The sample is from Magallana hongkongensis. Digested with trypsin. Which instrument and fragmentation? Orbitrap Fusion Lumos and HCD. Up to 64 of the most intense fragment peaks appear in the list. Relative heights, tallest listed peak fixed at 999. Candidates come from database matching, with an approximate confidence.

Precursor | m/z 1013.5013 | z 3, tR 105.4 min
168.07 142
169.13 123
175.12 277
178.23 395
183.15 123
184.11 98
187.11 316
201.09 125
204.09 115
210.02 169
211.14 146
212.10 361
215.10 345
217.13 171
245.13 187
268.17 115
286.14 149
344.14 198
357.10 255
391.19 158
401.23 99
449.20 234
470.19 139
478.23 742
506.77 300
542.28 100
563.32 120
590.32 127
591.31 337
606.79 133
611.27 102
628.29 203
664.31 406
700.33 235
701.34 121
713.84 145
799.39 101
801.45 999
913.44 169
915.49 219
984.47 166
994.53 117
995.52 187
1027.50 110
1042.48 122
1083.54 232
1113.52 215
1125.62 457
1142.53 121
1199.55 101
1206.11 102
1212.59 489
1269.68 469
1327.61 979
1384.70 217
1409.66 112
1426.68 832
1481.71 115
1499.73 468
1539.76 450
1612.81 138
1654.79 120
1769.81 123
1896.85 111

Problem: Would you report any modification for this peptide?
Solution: No, none to report.

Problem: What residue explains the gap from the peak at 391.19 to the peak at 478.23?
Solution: Gap of 87.04 observed, consistent with residue mass 87.03 for serine (S).

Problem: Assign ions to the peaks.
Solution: 175.12: y1 +R, 391.19: y3 +TD, 478.23: y4 +S, 591.31: y5 +L, 801.45: y7 +PL, 401.23: y7++, 915.49: y8 +N, 506.77: y9++ +P, 1125.62: y10 +L, 563.32: y10++, 1269.68: y12 +GS, 1384.70: y13 +D, 1499.73: y14 +D, 1612.81: y15 +I, 1206.11: y22++, 215.10: b2 +DV, 286.14: b3 +A, 628.29: b6 +ENV, 984.47: b9 +AER, 1083.54: b10 +V, 542.28: b10++, 1212.59: b11 +E, 606.79: b11++, 1327.61: b12 +D, 664.31: b12++, 1426.68: b13 +V, 713.84: b13++, 1539.76: b14 +I, 1654.79: b15 +D, 1769.81: b16 +D, 994.53: y9-H2O, 995.52: y9-NH3, 1481.71: y14-H2O, 611.27: b6-NH3, 1409.66: b13-NH3, 1896.85: b18-NH3, 187.11: a2, 183.15: internal-LP-CO, 184.11: internal-PN-CO, 201.09: internal-AE, 211.14: internal-LP, 212.10: internal-PN, 344.14: internal-VED

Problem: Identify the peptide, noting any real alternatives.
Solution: DVAENVAERVEDVIDDGSLPNPLLSTDR, probability 0.99

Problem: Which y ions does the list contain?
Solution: y1, y3, y4, y5, y7, y8, y9, y10, y12, y13, y14, y15 and y22.

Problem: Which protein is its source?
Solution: C1q domain-containing protein (A0A8W8L896, Magallana gigas), residues 740 to 767.

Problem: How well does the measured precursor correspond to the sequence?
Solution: Using the theoretical m/z of 1013.5019, one obtains an error of -0.6 ppm.

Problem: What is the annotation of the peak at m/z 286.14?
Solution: m/z 286.14 is assigned as b3, that is, the first 3 residues (DVA), charge 1+.